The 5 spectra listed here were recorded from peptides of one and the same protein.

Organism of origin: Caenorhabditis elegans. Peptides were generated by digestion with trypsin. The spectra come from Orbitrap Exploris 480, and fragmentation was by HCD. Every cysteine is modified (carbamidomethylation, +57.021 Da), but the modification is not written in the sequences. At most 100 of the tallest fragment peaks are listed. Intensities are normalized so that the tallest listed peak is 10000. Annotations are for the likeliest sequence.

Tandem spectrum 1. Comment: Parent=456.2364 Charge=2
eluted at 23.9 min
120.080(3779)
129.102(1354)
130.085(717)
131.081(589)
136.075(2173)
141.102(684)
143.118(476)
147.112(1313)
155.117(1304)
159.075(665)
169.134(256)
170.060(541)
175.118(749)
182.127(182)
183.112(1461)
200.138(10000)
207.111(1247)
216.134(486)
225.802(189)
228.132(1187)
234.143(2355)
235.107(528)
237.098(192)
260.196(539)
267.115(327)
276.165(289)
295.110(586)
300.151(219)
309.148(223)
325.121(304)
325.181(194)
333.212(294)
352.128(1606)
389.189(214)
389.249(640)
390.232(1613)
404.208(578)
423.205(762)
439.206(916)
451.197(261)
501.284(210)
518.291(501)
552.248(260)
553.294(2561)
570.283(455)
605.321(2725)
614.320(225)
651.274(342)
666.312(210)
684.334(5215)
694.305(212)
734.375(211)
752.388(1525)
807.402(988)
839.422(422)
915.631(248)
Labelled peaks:
  147.112 y1
  234.143 y2
  333.212 y3
  390.232 y4
  553.294 y5
  684.334 y6
  228.132 b2
  129.102 y1-H2O
  130.085 y1-NH3
  216.134 y2-H2O
  200.138 a2
  267.115 internal MY-CO
  295.110 internal MY
  352.128 internal MYG
  451.197 internal MYGV
  136.075 imm Y
Putative IDs:
1. NIMYGVSK: 99%

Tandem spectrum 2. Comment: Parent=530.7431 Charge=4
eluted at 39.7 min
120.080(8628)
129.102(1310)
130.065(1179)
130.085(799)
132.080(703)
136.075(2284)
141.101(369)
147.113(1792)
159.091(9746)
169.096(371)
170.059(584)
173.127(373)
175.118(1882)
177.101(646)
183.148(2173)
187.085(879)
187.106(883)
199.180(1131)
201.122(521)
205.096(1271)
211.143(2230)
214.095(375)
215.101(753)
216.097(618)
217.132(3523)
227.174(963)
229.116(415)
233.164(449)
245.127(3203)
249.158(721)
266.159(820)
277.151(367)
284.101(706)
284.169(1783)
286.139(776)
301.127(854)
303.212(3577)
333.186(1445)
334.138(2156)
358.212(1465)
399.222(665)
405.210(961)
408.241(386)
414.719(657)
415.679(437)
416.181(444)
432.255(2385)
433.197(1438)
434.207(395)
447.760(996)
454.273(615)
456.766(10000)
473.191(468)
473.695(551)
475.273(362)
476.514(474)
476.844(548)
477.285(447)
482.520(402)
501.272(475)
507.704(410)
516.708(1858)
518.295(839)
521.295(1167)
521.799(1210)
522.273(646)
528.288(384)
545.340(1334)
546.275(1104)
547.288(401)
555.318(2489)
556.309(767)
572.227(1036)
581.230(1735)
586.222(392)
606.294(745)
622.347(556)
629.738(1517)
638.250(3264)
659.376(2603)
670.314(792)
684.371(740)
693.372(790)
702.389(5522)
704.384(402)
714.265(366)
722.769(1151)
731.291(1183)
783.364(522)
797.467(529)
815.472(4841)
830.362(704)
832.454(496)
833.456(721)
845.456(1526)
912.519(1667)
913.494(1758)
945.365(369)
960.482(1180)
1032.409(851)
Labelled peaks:
  175.118 y1
  303.212 y2
  670.314 y5
  830.362 y6
  415.679 y6^2+
  473.191 y7^2+
  1032.409 y8
  516.708 y8^2+
  581.230 y9^2+
  638.250 y10^2+
  731.291 y11^2+
  205.096 b2
  334.138 b3
  659.376 b6
  845.456 b7
  507.704 y8-H2O^2+
  572.227 y9-H2O^2+
  629.738 y10-NH3^2+
  722.769 y11-NH3^2+
  187.085 b2-H2O
  177.101 a2
  286.139 internal GEV
  399.222 internal GEVI
  120.080 imm F
  159.091 imm W
  416.181 y6^2+ 13C
  473.695 y7^2+ 13C
Putative IDs:
1. FGEVILWNESDCDHDKR: 99%

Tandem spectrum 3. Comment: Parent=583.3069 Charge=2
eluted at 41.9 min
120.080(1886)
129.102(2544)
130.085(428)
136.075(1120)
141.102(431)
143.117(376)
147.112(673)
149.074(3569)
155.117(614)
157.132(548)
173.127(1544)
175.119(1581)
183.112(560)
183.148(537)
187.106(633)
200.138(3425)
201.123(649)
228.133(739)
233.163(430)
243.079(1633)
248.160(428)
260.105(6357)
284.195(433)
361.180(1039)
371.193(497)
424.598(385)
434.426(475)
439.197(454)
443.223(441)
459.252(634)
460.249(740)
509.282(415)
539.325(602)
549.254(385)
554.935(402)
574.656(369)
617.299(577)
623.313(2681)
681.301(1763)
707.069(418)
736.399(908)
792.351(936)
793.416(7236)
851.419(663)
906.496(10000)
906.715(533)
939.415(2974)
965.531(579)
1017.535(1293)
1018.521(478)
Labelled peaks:
  175.119 y1
  361.180 y3
  460.249 y4
  623.313 y5
  736.399 y6
  793.416 y7
  906.496 y8
  260.105 b2
  443.223 y4-NH3
  1017.535 y9-NH3
  243.079 b2-NH3
  284.195 internal LGL
  136.075 imm Y
Putative IDs:
1. MQLGLYVGER: 99%

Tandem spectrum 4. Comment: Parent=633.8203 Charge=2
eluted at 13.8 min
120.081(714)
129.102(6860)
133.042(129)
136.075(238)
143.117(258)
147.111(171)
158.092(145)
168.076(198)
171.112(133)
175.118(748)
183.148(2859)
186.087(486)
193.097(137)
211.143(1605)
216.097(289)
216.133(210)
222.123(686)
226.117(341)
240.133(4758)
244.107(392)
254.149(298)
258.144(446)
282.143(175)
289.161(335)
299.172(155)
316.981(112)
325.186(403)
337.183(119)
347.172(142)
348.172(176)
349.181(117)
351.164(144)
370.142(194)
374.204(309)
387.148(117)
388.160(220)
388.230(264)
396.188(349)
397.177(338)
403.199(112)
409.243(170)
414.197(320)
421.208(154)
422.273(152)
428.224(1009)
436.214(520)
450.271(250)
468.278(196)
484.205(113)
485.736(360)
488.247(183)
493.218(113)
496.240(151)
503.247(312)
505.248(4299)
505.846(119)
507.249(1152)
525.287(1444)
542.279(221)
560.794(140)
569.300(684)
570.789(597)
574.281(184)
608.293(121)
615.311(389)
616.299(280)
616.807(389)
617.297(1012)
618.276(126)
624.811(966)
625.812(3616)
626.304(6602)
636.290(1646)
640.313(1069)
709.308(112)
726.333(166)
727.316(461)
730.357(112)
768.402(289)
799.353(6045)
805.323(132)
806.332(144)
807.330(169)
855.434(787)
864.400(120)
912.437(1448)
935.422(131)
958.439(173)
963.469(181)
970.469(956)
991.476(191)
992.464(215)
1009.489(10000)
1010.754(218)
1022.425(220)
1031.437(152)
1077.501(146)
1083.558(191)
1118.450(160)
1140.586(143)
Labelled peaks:
  175.118 y1
  349.181 y3
  436.214 y4
  507.249 y5
  636.290 y6
  799.353 y7
  912.437 y8
  1009.489 y9
  505.248 y9^2+
  569.300 y10^2+
  258.144 b2
  468.278 b4
  503.247 b9^2+
  158.092 y1-NH3
  618.276 y6-H2O
  991.476 y9-H2O
  992.464 y9-NH3
  496.240 y9-H2O^2+
  240.133 b2-H2O
  337.183 b3-H2O
  450.271 b4-H2O
  624.811 p-H2O^2+
  183.148 internal PI-CO
  211.143 internal PI
  374.204 internal PIY
  574.281 internal PIYEA
  136.075 imm Y
Putative IDs:
1. EKPIYEASSSR: 99%

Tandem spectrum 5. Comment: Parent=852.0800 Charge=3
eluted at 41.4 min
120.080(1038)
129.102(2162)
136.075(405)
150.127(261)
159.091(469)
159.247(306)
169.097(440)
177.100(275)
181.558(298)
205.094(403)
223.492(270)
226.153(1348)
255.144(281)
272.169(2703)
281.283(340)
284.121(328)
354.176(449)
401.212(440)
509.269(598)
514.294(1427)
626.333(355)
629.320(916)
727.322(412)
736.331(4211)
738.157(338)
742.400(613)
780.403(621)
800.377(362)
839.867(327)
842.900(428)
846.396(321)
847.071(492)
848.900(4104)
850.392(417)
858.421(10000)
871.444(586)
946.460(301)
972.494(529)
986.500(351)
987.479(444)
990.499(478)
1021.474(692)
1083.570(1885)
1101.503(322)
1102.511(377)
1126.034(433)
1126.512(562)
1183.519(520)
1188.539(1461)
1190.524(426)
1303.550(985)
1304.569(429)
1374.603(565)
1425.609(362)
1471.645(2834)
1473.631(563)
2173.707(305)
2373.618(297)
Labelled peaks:
  272.169 y2
  401.212 y3
  514.294 y4
  629.320 y5
  742.400 y6
  871.444 y7
  1101.503 y9
  1188.539 y10
  1303.550 y11
  1374.603 y12
  1471.645 y13
  736.331 y13^2+
  800.377 y14^2+
  848.900 y15^2+
  1126.034 y19^2+
  205.094 b2
  858.421 b7
  1083.570 b9
  626.333 b11^2+
  255.144 y2-NH3
  727.322 y13-H2O^2+
  177.100 a2
  846.396 p-NH3^3+
  169.097 internal PA
  226.153 internal PK
  284.121 internal PAD
  509.269 internal PKPAD
  120.080 imm F
  159.091 imm W
  1102.511 y9 13C
Putative IDs:
1. FGVWRPDPKPADSDDEIDIEPR: 99%

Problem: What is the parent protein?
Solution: P-granule-associated protein deps-1 (deps-1, Q9N303).

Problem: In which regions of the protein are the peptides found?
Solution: NIMYGVSK (44-51), FGEVILWNESDCDHDKR (82-98), EKPIYEASSSR (106-116), FGVWRPDPKPADSDDEIDIEPR (209-230), MQLGLYVGER (246-255).

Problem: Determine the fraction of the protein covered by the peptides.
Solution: The protein has 619 residues and they cover 68 of them (11%).